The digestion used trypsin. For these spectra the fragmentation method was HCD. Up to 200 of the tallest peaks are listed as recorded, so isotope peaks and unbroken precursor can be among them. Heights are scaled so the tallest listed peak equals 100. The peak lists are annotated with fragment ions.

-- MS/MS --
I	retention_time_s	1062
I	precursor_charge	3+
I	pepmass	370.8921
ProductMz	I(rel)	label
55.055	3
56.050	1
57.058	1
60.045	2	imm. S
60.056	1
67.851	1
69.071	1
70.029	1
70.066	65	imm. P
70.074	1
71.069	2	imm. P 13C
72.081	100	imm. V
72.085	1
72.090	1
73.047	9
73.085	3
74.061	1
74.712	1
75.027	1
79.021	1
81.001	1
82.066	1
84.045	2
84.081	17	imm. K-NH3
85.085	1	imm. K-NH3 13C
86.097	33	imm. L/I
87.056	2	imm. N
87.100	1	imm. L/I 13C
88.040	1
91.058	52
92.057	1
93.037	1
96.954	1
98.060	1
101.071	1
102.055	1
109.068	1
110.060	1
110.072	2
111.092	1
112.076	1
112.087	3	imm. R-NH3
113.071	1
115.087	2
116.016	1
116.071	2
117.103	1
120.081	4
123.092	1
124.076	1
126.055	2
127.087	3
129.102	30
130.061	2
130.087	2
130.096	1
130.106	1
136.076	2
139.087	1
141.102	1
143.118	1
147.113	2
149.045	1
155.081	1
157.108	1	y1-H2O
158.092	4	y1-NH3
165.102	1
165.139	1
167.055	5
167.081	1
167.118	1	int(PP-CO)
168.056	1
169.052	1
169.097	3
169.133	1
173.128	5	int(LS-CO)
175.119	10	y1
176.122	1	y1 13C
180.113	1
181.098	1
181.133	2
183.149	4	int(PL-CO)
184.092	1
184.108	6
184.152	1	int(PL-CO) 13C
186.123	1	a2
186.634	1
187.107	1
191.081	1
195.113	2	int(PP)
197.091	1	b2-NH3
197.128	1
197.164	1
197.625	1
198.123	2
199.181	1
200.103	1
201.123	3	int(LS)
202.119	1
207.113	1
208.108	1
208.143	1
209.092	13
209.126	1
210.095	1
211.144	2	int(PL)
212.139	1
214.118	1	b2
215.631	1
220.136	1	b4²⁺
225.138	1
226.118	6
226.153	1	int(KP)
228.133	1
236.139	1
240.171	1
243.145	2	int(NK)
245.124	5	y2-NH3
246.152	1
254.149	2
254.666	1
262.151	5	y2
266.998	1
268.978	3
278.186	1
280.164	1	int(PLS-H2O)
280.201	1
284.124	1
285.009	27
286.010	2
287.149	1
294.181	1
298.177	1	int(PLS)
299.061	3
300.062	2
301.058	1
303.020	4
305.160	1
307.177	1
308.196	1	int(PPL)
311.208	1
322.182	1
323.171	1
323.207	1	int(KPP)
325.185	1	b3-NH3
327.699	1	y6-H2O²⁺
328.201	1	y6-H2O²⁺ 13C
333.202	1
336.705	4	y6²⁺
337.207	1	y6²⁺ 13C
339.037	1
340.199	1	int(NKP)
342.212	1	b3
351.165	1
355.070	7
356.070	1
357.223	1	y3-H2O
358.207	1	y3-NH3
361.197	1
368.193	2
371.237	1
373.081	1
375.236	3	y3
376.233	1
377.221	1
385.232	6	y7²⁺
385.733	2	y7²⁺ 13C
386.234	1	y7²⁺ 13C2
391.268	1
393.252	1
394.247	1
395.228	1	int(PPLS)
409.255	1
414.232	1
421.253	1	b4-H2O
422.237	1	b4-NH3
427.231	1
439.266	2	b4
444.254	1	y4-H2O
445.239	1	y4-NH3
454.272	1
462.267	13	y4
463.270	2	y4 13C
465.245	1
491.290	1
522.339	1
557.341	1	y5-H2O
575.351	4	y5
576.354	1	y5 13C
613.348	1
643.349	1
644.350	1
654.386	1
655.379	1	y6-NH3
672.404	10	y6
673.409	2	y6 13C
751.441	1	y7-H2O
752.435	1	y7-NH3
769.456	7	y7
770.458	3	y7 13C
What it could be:
  VNKPPLSLSR (moderate)
  VNKPPISLSR (very weak)